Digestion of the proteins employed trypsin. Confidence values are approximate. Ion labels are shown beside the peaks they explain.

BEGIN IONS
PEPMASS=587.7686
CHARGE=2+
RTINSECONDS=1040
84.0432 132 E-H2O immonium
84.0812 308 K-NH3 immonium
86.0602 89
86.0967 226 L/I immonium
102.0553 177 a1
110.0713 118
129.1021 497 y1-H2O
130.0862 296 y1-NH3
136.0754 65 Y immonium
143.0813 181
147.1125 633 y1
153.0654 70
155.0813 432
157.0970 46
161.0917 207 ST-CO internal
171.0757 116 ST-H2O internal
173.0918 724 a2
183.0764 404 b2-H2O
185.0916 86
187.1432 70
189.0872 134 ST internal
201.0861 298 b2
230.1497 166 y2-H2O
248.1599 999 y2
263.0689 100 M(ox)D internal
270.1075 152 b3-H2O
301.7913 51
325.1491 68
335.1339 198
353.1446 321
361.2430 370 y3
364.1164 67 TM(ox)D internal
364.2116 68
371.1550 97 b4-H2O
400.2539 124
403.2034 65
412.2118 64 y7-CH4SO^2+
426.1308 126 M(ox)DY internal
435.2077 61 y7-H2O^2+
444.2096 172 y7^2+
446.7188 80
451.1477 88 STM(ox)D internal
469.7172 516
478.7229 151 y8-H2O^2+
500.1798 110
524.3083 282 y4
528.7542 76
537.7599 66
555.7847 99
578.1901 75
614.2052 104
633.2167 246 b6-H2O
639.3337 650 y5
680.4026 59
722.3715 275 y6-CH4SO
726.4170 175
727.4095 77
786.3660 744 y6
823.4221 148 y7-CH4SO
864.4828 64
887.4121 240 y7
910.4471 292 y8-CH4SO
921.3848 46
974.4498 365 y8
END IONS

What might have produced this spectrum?
EASTM(ox)DYITK (firm)

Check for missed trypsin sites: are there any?
Count: 0.